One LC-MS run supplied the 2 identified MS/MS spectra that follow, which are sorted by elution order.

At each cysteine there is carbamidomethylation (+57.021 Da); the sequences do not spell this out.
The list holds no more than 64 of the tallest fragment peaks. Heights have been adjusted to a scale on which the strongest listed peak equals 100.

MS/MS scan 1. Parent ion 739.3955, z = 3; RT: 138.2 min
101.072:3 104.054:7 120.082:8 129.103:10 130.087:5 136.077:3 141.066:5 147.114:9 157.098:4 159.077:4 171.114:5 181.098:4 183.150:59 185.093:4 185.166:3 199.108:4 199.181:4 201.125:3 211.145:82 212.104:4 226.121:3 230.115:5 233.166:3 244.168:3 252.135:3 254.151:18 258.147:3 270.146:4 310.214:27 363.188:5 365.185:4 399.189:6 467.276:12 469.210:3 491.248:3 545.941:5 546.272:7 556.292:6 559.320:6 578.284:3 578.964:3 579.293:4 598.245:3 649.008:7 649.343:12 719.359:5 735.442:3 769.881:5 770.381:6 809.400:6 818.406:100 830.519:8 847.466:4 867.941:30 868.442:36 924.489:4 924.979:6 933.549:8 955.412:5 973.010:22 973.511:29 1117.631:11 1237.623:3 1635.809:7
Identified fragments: y1 +K (147.114); y3 +SE (363.188); y5 +GA (491.248); y6 +S (578.284); y8 +RI (847.466); y11 +FQD (1237.623); y13²⁺ +AE (719.359); y14²⁺ +T (769.881); y15 +P (1635.809); y15²⁺ (818.406); y16²⁺ +V (867.941); y17²⁺ +I (924.489); y18²⁺ +P (973.010); y18³⁺ (649.008); b2 +GT (159.077); y1-H2O (129.103); y1-NH3 (130.087); y2-H2O (258.147); y15-H2O²⁺ (809.400); b2-H2O (141.066); b3-H2O (254.151); a3 (244.168); int. PTA-H2O (252.135); int. PTA (270.146); int. PIV (310.214); int. PTAE (399.189); immonium Q (101.072); immonium F (120.082); y18³⁺ 13C (649.343); y14²⁺ 13C (770.381); y16²⁺ 13C (868.442); y18²⁺ 13C (973.511)
Potential peptides:
* GTIPIVPTAEFQDRISGASEK, confident, 99%
Share of listed intensity explained: 58%
Neutral mass: 2215.165 Da

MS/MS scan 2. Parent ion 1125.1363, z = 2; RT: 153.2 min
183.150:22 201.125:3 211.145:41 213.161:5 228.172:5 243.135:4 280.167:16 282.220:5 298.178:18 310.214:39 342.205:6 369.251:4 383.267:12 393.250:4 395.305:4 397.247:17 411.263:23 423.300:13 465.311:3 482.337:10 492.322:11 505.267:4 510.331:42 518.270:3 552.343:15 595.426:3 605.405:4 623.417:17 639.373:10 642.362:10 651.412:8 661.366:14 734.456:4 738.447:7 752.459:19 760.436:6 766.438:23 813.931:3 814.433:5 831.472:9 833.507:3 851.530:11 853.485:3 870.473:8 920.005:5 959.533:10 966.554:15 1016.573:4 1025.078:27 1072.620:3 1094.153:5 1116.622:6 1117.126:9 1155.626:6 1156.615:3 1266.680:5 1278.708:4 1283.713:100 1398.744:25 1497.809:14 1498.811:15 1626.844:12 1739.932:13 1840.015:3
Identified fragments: y4 (505.267); y5 +R (661.366); y6 +V (760.436); y7 +A (831.472); y8 +Q (959.533); y9 +I (1072.620); y11 +PN (1283.713); y11²⁺ (642.362); y12 +D (1398.744); y13 +V (1497.809); y14 +E (1626.844); y14²⁺ (813.931); y15 +L (1739.932); y15²⁺ (870.473); y16²⁺ +V (920.005); y18²⁺ +PL (1025.078); b2 +LS (201.125); b3 +P (298.178); b4 +L (411.263); b5 +V (510.331); b6 +L (623.417); b7 +E (752.459); b8 +V (851.530); b9 +D (966.554); y11-NH3 (1266.680); y18-NH3²⁺ (1016.573); b3-H2O (280.167); b4-H2O (393.250); b5-H2O (492.322); b6-H2O (605.405); b7-H2O (734.456); a4 (383.267); a5 (482.337); p-NH3²⁺ (1116.622); int. PL-CO (183.150); int. PL (211.145); int. LV (213.161); int. LE (243.135); int. PLV (310.214); int. VLE (342.205); int. SPLV (397.247); int. PLVL (423.300); int. PLVLE (552.343); int. PLVLEV (651.412); y14²⁺ 13C (814.433); p-NH3²⁺ 13C (1117.126); y13 13C (1498.811)
Potential peptides:
* LSPLVLEVDPNIQAVRTQEK, confident, 99%
Share of listed intensity explained: 88%
Neutral mass: 2248.258 Da

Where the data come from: The sample under study is from Homo sapiens. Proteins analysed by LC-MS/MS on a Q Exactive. Recorded for this sample: method: Q Exactive, LC-MS/MS. Fragmentation | HCD.